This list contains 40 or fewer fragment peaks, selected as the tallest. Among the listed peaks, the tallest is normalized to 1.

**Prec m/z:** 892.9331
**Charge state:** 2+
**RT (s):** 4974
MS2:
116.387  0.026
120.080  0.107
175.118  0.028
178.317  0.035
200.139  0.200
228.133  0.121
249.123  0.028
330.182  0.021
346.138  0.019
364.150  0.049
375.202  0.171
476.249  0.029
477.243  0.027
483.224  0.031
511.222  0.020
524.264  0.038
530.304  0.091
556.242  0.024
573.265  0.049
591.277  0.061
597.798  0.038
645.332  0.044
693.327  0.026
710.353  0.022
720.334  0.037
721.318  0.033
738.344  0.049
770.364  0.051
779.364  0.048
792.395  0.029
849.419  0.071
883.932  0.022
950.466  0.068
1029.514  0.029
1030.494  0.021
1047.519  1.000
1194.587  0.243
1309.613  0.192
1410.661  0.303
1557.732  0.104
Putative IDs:
1. NLFTDFPTGFDQQVR | 99%
Mods: none
Molecular formula: C81H117N21O25
Monoisotopic mass: 1783.8529 Da
Intensity explained: 94%
Observed mass: 1783.852 Da
Fragment ions:
120.080	imm(F)
175.118	y1+
200.139	a2+
228.133	b2+
249.123	FT internal
346.138	FTD-H2O internal
364.150	FTD internal
375.202	b3+
476.249	b4+
524.264	y9++
530.304	y4+
573.265	b5-H2O+
591.277	b5+
597.798	y10++
645.332	y5+
710.353	a6+
720.334	b6-H2O+
721.318	b6-NH3+
738.344	b6+
770.364	y13-H2O++
779.364	y13++
792.395	y6+
849.419	y7+
883.932	p-H2O++
950.466	y8+
1029.514	y9-H2O+
1030.494	y9-NH3+
1047.519	y9+
1194.587	y10+
1309.613	y11+
1410.661	y12+
1557.732	y13+

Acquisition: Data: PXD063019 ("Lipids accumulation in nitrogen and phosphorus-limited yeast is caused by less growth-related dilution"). Organisms in this study: Yarrowia lipolytica and Rhodotorula toruloides. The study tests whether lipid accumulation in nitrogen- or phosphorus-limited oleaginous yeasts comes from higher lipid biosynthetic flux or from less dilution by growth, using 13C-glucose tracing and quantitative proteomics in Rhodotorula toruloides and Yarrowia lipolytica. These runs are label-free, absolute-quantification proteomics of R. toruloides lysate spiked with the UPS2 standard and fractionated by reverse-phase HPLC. For digestion, trypsin was used. Acquired with HCD fragmentation.